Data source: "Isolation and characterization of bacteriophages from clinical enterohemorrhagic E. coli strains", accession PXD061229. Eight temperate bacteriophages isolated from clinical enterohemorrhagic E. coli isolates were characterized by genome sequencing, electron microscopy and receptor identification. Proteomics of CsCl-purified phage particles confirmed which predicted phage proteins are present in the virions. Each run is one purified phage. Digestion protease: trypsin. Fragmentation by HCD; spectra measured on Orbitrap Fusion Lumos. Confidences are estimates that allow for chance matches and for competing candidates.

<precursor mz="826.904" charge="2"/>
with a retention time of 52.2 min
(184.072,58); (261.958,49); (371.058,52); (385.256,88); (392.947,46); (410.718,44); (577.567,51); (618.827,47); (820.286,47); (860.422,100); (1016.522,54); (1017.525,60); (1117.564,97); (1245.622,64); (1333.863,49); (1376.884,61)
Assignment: LFM[+15.9949]QTGVSWSDPLR, 0.90
Mods: oxidation on M3
Elemental formula: C74H113N19O22S
Order not fixed by the main ion series: L1-M3, G6-V7, S8-D11, P12-R14
What each peak is: [(385.256, "y3"), (860.422, "y7"), (1016.522, "y9"), (1117.564, "y10"), (1245.622, "y11"), (1017.525, "y9+i")]